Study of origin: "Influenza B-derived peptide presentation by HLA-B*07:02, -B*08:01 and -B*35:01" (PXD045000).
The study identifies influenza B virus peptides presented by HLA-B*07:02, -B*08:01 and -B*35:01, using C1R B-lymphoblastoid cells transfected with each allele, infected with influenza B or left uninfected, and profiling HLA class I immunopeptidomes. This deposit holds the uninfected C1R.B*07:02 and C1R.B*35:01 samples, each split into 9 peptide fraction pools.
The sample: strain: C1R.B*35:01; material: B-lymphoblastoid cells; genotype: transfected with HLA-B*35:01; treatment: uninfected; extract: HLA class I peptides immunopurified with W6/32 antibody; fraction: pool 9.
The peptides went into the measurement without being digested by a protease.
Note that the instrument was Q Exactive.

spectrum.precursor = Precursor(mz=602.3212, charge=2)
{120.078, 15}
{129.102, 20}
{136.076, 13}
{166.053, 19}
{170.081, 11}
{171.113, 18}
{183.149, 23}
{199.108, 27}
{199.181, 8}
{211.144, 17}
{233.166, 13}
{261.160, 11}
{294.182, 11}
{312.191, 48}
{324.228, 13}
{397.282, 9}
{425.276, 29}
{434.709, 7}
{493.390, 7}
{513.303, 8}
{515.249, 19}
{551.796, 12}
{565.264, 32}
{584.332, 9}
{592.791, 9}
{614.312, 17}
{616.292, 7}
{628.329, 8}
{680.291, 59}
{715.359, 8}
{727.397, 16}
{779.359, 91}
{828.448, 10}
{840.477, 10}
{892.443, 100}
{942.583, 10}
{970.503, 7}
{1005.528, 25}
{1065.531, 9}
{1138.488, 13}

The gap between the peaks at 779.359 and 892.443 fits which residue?
A gap of 113.084 fits leucine or isoleucine (L/I), residue mass 113.084.

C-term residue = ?
M (methionine).

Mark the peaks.
166.053 -> y1+ +M(ox); 565.264 -> y5+; 680.291 -> y6+ +D; 779.359 -> y7+ +V; 892.443 -> y8+ +L; 1005.528 -> y9+ +I; 551.796 -> y10++ +P; 199.108 -> b2+ +TP; 312.191 -> b3+ +I; 425.276 -> b4+ +L; 616.292 -> y6-CH4SO+; 715.359 -> y7-CH4SO+; 828.448 -> y8-CH4SO+; 294.182 -> b3-H2O+; 171.113 -> a2+; 397.282 -> a4+; 183.149 -> internal PI-CO; 211.144 -> internal PI; 324.228 -> internal PIL

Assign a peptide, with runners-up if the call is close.
TPILVDGKDVM(ox), probability 0.99